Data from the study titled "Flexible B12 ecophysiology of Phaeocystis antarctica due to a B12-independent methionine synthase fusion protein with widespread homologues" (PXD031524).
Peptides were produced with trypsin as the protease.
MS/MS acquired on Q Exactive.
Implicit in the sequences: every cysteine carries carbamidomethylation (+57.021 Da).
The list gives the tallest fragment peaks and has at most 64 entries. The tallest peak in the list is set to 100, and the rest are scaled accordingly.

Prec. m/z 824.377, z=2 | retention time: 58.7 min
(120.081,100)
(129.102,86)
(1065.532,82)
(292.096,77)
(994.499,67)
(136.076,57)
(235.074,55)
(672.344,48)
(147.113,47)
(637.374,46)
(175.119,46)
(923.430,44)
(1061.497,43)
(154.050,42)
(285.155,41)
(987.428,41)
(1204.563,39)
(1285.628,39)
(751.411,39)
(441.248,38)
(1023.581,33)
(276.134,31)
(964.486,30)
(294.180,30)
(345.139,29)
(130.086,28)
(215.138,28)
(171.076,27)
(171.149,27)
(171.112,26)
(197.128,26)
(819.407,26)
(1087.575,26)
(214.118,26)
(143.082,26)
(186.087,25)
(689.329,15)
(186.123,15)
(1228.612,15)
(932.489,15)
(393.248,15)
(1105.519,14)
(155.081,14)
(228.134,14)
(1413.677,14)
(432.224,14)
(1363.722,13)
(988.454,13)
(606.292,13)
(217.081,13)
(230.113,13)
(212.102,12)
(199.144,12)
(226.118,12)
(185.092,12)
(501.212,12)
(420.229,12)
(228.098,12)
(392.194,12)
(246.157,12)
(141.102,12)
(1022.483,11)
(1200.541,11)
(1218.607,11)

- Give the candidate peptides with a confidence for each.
  SM[Oxidation]GAGYAGADNPVFFK
Confidence: 99%
Runners-up: none found

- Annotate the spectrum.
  {"Imm-F": 120.081, "y1-H2O": 129.102, "y1-NH3": 130.086, "Imm-Y": 136.076, "y1": 147.113, "b2-CH4SO": 171.076, "internal GAG": 186.087, "b3-CH4SO": 228.098, "b2": 235.074, "b3": 292.096, "y2": 294.180, "y3": 441.248, "y11-NH3++": 606.292, "y5": 637.374, "y6": 751.411, "y9": 994.499, "y10": 1065.532, "y11": 1228.612, "y12": 1285.628, "y14": 1413.677}

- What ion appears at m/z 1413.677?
  Ion y14 is the peak at m/z 1413.677: the last 14 residues (GAGYAGADNPVFFK), charge 1+.

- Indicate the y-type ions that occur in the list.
  y1, y2, y3, y5, y6, y9, y10, y11, y12 and y14.

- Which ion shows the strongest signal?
  The peak at m/z 120.081 belongs to Imm-F, i.e. the immonium ion of phenylalanine.

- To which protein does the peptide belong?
  proton-translocating NAD(P)(+) transhydrogenase (PANT1444_LOCUS2864, A0A7S0E390), residues 687 to 702.